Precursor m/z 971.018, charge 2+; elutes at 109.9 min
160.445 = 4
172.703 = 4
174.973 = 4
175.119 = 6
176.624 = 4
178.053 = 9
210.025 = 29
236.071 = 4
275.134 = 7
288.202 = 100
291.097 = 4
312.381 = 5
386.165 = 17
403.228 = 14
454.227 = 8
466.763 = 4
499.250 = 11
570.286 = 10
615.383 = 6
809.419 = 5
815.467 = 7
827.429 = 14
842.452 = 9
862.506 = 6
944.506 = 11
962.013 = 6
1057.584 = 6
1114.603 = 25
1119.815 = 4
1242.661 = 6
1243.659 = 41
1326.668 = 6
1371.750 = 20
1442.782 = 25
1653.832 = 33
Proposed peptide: AADQLAKEGIEAEVIN(+0.98)LR - high
Formula: C83H141N23O30
Monoisotopic mass: 1940.0215 Da
Explained intensity: 79%
Backbone bonds with an ion: 13 of 17
Order not shown by the fragments: A1-D3, A12-E13, V14-I15
Fragment annotation:
175.119: y_1
288.202: y_2
386.165: b_4
403.228: y_3
499.250: b_5
570.286: b_6
615.383: y_5
809.419: b_8-H2O
815.467: y_7
827.429: b_8
842.452: y_15++
944.506: y_8
962.013: p-H2O++
1057.584: y_9
1114.603: y_10
1243.659: y_11
1326.668: b_13
1371.750: y_12
1442.782: y_13
1653.832: b_16

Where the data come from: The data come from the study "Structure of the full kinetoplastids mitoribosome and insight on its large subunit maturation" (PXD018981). Species in the dataset: Leishmania tarentolae and Trypanosoma cruzi cruzi. Proteolysis was carried out with trypsin. The instrument was Q Exactive.